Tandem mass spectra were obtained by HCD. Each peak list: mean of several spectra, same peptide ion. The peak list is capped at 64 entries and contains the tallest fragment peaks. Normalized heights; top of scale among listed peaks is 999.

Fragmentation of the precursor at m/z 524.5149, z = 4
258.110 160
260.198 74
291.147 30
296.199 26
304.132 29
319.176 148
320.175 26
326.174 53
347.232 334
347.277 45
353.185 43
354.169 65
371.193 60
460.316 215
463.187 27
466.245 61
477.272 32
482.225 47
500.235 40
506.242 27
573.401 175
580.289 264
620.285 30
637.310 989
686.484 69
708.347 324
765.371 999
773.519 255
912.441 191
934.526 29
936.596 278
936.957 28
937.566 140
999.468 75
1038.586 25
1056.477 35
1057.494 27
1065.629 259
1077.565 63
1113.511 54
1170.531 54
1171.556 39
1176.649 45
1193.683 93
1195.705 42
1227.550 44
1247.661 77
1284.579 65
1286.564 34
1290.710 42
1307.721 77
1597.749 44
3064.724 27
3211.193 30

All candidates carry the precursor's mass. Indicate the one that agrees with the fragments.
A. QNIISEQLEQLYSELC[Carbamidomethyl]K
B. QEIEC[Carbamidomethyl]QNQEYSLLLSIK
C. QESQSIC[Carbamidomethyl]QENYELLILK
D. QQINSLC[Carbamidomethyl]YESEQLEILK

Answer: B
The b and y ions that match come to 1 for A, 13 for B, 2 for C and 1 for D.

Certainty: 99%
Marked peaks:
- 258.110: b2
- 260.198: y2
- 347.232: y3
- 353.185: b3-H2O
- 354.169: b3-NH3
- 371.193: b3
- 460.316: y4
- 477.272: internal-YSLL
- 482.225: b4-H2O
- 500.235: b4
- 573.401: y5
- 686.484: y6
- 773.519: y7
- 936.596: y8
- 1065.629: y9
- 1176.649: y10-NH3
- 1193.683: y10
- 1290.710: y11-NH3
- 1307.721: y11